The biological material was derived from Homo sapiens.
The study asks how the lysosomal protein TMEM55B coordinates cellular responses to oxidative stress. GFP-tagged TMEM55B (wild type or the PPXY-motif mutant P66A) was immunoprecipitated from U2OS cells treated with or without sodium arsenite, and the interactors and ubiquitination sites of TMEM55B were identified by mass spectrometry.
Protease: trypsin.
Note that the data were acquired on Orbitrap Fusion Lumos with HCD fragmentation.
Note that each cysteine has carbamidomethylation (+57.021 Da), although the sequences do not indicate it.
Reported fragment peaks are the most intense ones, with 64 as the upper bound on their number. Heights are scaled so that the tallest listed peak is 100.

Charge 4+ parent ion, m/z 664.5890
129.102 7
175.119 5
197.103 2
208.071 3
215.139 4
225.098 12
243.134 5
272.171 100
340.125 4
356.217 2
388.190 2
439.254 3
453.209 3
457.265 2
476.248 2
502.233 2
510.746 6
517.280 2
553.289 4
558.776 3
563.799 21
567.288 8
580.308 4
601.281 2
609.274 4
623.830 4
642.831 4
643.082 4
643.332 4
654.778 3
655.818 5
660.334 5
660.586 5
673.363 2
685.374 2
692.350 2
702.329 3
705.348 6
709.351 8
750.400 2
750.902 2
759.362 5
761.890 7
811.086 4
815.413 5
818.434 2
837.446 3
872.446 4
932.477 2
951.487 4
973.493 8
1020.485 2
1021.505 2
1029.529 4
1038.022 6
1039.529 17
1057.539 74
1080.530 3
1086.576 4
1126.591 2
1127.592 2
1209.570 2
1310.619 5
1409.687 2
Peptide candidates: {"SHDLKPNGGNILVTEENKEEYIR": "99%"}
PTMs: none
Chemical formula: C114H183N33O40
Calculated mass: 2654.3300 Da
Precursor mass error: -1.2 ppm
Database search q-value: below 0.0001
Source protein: E3 ubiquitin-protein ligase Itchy homolog (ITCH, Q96J02)
Taxon: Homo sapiens
Measured neutral mass: 2654.327 Da
Identified fragments: y1 (175.12), y4 (580.31), y5 (709.35), y6 (837.45), y7 (951.49), y7^2 (476.25), y8 (1080.53), y9 (1209.57), y10 (1310.62), y10^2 (655.82), y11 (1409.69), y11^2 (705.35), y12^2 (761.89), y13^2 (818.43), y16^2 (932.48), y18^2 (1038.02), y18^3 (692.35), y21^3 (811.09), y22^4 (642.83), b2 (225.10), b3 (340.13), b4 (453.21), b10 (1020.49), b10^2 (510.75), b11^2 (567.29), b12^2 (623.83), b13^2 (673.36), b7-NH3^2 (388.19), b10-NH3^2 (502.23), b11-NH3^2 (558.78), a2 (197.10), precursor-NH3^4 (660.33), y22^4 iso1 (643.08), y22^4 iso2 (643.33), precursor-NH3^4 iso1 (660.59)